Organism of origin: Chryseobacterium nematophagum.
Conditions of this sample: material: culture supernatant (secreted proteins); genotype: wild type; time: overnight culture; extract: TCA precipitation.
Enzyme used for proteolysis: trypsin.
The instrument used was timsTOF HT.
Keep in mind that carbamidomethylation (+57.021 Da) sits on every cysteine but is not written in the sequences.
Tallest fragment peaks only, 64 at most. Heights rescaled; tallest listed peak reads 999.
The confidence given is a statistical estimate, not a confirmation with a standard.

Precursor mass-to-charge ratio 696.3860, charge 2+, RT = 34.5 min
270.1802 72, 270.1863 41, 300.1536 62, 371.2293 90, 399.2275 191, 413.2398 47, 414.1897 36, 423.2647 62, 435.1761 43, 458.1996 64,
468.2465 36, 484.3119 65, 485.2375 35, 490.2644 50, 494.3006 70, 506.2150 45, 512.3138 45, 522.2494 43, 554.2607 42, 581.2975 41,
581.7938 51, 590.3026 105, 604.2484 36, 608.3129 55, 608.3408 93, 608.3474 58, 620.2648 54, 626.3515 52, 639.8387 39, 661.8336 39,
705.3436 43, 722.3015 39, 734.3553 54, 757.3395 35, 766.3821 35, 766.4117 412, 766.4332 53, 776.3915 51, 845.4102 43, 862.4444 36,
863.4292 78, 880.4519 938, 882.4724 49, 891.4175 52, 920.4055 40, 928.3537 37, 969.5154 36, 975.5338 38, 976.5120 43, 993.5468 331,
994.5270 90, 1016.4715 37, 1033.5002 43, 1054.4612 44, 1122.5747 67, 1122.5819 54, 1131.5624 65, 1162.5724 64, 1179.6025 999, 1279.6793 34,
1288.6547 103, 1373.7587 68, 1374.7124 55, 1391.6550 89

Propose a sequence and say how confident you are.
LVGEINASNAYIK
Confidence: firm, 99%
Other contenders: none in contention

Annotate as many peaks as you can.
| m/z | ion |
|---|---|
| 423.26 | y3 |
| 494.30 | y4 |
| 608.34 | y5 |
| 766.41 | y7 |
| 880.45 | y8 |
| 993.55 | y9 |
| 1122.58 | y10 |
| 1179.60 | y11 |
| 590.30 | y11++ |
| 639.84 | y12++ |
| 270.18 | b3 |
| 399.23 | b4 |
| 512.31 | b5 |
| 626.35 | b6 |
| 969.52 | b10 |
| 862.44 | y8-H2O |
| 863.43 | y8-NH3 |
| 975.53 | y9-H2O |
| 976.51 | y9-NH3 |
| 1162.57 | y11-NH3 |
| 581.30 | y11-H2O++ |
| 581.79 | y11-NH3++ |
| 371.23 | a4 |
| 484.31 | a5 |
| 300.15 | internal-GEI |